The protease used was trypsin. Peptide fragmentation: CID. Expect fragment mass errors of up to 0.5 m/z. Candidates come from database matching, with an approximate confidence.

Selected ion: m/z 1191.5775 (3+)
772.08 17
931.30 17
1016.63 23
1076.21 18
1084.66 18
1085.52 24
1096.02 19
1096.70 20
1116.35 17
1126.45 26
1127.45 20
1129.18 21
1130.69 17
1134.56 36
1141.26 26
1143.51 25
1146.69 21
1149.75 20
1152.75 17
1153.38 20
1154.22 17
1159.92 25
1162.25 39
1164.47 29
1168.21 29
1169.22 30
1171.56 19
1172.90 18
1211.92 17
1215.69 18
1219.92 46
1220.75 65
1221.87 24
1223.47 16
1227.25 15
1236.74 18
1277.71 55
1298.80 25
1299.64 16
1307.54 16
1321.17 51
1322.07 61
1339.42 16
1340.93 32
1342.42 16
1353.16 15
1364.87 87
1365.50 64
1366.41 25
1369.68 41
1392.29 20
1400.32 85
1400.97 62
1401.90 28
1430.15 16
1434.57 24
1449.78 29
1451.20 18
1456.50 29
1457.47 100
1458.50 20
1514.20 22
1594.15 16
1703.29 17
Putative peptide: SEVAC[+57.0215]LLASSDPLAQISEDKPYAELWMGTHPR isolated at M+1 0.60
Ions assigned:
772.08 17 none
931.30 17 b9
1016.63 23 none
1076.21 18 none
1084.66 18 none
1085.52 24 none
1096.02 19 none
1096.70 20 none
1116.35 17 none
1126.45 26 y9
1127.45 20 y9 13C
1129.18 21 none
1130.69 17 none
1134.56 36 none
1141.26 26 none
1143.51 25 none
1146.69 21 none
1149.75 20 none
1152.75 17 none
1153.38 20 none
1154.22 17 none
1159.92 25 none
1162.25 39 y31+++
1164.47 29 none
1168.21 29 none
1169.22 30 none
1171.56 19 y20++
1172.90 18 none
1211.92 17 none
1215.69 18 none
1219.92 46 y21++
1220.75 65 none
1221.87 24 none
1223.47 16 b23++
1227.25 15 none
1236.74 18 none
1277.71 55 y22++
1298.80 25 none
1299.64 16 none
1307.54 16 none
1321.17 51 y23++
1322.07 61 none
1339.42 16 none
1340.93 32 none
1342.42 16 none
1353.16 15 none
1364.87 87 y24++
1365.50 64 none
1366.41 25 none
1369.68 41 none
1392.29 20 none
1400.32 85 y25++
1400.97 62 none
1401.90 28 none
1430.15 16 none
1434.57 24 none
1449.78 29 none
1451.20 18 none
1456.50 29 none
1457.47 100 none
1458.50 20 none
1514.20 22 none
1594.15 16 none
1703.29 17 none